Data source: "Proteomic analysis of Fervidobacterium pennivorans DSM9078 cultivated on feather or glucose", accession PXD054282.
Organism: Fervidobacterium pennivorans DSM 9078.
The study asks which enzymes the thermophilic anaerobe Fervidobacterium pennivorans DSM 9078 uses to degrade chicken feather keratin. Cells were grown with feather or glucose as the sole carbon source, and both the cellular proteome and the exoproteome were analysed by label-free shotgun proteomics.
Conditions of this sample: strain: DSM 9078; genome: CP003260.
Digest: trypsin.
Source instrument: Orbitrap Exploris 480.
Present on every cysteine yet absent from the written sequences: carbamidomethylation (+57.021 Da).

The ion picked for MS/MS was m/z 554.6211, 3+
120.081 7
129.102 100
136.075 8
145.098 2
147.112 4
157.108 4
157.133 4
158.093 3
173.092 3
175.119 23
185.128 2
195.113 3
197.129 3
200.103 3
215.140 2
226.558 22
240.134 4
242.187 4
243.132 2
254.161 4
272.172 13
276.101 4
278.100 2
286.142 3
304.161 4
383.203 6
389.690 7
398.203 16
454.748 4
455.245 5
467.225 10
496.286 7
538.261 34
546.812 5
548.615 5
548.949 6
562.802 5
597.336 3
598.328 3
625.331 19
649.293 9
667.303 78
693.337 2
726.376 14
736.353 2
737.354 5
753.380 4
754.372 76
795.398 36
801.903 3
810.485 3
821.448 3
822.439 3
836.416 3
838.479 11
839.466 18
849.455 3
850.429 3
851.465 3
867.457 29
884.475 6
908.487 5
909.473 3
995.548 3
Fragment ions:
175.12: y1 +R
304.16: y2 +E
467.23: y3 +Y
538.26: y4 +A
667.30: y5 +E
795.40: y6 +K
398.20: y6++
908.49: y7 +I
454.75: y7++
753.38: y12++
254.16: b2 +RP
383.20: b3 +E
496.29: b4 +I
625.33: b5 +E
754.37: b6 +E
867.46: b7 +I
995.55: b8 +K
562.80: b9++ +E
157.11: y1-H2O
158.09: y1-NH3
649.29: y5-H2O
389.69: y6-NH3++
240.13: b4-NH3++
849.46: b7-H2O
850.43: b7-NH3
597.34: a5
726.38: a6
839.47: a7
548.62: precursor-H2O+++
548.95: precursor-NH3+++
215.14: int. EI-CO
242.19: int. IK
243.13: int. EI
136.08: immonium Y
Putative peptide: RPEIEEIKEAYER (0.99)
Monoisotopic mass: 1660.8420 Da
Intensity explained: 66%
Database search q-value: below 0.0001
From protein: Beta-glucosidase-like glycosyl hydrolase (Ferpe_0440, H9UAN7)
Position in protein: 274-286
Taxon: Fervidobacterium pennivorans
Measured neutral mass: 1660.841 Da
Residues whose order the peaks leave open: none